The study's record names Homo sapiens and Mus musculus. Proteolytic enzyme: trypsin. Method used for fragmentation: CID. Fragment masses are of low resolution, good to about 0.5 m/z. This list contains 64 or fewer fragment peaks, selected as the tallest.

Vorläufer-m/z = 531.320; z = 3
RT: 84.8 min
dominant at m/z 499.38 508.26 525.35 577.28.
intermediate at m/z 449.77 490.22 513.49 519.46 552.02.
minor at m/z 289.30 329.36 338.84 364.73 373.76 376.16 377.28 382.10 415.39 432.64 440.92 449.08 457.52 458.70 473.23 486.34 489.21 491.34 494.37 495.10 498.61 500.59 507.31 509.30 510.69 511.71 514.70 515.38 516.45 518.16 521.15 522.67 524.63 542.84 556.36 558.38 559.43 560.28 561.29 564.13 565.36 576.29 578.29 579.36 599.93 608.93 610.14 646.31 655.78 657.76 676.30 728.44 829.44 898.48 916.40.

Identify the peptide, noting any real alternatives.
[TMT6plex]-LTNVATSVSNK[TMT6plex] [0.99]

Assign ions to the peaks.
{"376.16": "y1", "377.28": "y1 iso1", "382.10": "y5++", "415.39": "b6++", "432.64": "y6++", "449.77": "b7-H2O++", "458.70": "b7++", "473.23": "y2-NH3", "490.22": "y2", "491.34": "y2 iso1", "499.38": "b8-H2O++", "508.26": "b8++", "525.35": "p-H2O+++", "552.02": "b9++", "560.28": "y3-NH3", "561.29": "y3-NH3 iso1", "577.28": "y3", "578.29": "y3 iso1", "608.93": "b10++", "676.30": "y4", "728.44": "b5", "829.44": "b6", "898.48": "b7-H2O", "916.40": "b7"}

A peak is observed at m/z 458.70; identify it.
m/z 458.70 corresponds to b7++, i.e. the first 7 residues (LTNVATS), charge 2+.